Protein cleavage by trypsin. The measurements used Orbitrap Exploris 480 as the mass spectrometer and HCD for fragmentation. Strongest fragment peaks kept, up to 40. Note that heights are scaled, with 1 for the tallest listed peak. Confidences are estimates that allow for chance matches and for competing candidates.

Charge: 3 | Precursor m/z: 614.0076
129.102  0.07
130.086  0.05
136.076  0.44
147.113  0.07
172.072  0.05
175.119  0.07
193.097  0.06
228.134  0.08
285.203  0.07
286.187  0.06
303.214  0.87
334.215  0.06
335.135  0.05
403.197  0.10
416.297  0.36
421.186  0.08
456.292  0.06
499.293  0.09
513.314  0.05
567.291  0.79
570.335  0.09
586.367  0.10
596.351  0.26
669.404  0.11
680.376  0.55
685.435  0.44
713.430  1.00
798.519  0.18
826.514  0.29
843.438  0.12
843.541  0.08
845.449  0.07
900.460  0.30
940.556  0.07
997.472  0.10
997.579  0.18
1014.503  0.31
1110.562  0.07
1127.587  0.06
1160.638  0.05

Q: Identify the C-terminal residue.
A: Lysine [K].

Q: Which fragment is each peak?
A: {"129.10": "y1-H2O", "130.09": "y1-NH3", "136.08": "Y immonium", "147.11": "y1", "172.07": "internal-NG", "228.13": "internal-LN", "285.20": "y2-H2O", "286.19": "y2-NH3", "303.21": "y2", "335.14": "internal-NGY", "416.30": "y3", "421.19": "internal-C(+47.98)LR", "456.29": "b4", "499.29": "b10++", "513.31": "b5", "567.29": "y4", "596.35": "b6-H2O", "680.38": "y5", "685.44": "a7", "713.43": "b7", "798.52": "a8", "826.51": "b8", "843.44": "y6", "900.46": "y7", "940.56": "b9", "997.47": "y8-NH3", "997.58": "b10", "1014.50": "y8", "1110.56": "y9-NH3", "1127.59": "y9", "1160.64": "b11"}

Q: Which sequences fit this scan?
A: SRLVGTVLNGYLC(+47.98)LRK
Posterior probability: 90%
Could also be: none